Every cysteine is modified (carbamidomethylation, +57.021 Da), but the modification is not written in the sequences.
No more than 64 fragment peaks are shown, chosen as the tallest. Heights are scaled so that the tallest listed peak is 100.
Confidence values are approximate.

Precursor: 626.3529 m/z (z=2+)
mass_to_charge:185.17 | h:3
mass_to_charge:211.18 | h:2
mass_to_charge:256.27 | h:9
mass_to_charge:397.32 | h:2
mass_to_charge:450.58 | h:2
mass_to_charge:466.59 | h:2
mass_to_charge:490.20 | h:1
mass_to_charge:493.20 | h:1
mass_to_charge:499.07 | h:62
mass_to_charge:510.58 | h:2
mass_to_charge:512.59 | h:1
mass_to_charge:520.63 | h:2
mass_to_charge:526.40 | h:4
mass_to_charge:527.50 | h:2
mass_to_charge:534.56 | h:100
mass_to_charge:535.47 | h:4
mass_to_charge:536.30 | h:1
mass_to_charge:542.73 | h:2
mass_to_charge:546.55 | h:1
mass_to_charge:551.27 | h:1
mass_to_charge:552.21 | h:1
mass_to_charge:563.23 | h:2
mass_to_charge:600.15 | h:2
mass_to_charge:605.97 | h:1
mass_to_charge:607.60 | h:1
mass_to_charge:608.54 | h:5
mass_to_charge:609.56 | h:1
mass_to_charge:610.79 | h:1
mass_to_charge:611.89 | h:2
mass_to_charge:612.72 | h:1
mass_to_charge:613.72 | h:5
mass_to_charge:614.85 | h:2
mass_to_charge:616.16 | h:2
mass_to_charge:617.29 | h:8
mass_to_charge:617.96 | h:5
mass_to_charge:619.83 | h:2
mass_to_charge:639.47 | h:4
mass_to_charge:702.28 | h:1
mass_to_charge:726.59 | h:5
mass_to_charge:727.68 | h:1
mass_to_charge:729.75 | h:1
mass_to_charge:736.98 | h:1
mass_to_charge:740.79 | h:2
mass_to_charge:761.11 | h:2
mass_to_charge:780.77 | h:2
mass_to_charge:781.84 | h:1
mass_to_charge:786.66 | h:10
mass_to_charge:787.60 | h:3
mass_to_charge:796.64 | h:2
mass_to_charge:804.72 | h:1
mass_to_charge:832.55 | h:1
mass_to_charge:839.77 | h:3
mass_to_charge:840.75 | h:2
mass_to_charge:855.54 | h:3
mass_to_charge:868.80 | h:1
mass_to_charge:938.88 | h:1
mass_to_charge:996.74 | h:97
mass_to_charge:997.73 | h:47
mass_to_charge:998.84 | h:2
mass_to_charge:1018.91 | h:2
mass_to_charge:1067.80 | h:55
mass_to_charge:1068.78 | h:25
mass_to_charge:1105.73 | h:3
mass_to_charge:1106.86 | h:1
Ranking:
#1 AIAPIFLEYSK, very strong
Modified residues: none
Elemental formula: C61H94N12O16
Theoretical neutral mass: 1250.6911 Da
Error: +0.1 ppm
Share of listed intensity explained: 86%
Peak annotations: 185.17 -> b2, 256.27 -> b3, 499.07 -> y8²⁺, 526.40 -> y4, 527.50 -> y4 isotope, 534.56 -> y9²⁺, 613.72 -> b6, 614.85 -> b6 isotope, 617.29 -> precursor-H2O²⁺, 639.47 -> y5, 726.59 -> b7, 727.68 -> b7 isotope, 786.66 -> y6, 787.60 -> y6 isotope, 855.54 -> b8, 996.74 -> y8, 997.73 -> y8 isotope, 1067.80 -> y9, 1068.78 -> y9 isotope, 1105.73 -> b10, 1106.86 -> b10 isotope

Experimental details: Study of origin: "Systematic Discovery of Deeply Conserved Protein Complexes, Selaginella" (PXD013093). Biological source: Selaginella moellendorffii. Experimental condition: run type: fraction series; material: green tissue; extract: native protein extract, size exclusion chromatography; fraction: SEC fraction 30. Digested with trypsin. The mass spectrometer used for acquisition was Orbitrap Fusion Lumos. Low-resolution MS/MS; allow 0.5 m/z on fragment masses.